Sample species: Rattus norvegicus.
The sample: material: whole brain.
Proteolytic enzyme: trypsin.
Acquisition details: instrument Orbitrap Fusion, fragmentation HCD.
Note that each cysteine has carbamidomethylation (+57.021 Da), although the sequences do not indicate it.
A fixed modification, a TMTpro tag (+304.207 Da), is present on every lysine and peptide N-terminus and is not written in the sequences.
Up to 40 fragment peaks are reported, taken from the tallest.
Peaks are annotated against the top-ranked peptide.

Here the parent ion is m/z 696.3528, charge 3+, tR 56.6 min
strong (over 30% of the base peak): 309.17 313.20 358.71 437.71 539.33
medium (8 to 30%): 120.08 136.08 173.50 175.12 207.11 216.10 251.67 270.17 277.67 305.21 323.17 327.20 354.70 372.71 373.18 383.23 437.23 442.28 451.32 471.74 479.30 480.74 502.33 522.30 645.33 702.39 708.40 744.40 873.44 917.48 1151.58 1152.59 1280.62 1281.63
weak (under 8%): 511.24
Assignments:
451.32 → y1 +K
708.40 → y3 +PC
354.70 → y3^2+
442.28 → b1 +H
373.18 → b4^2+ +GMD
437.71 → b5^2+ +E
511.24 → b6^2+ +F
120.08 → immonium F
305.21 → tag ion
Ranking:
1. HGMDEFISASPCK (secure)
Mods: only the fixed ones | Molecular formula: C78[13C]14H145N19[15N]4O27S2 | Calculated mass: 2086.0473 Da | Bond coverage: 6 of 12 | Residues the ladder does not order: G2-D4, I7-S10, P11-C12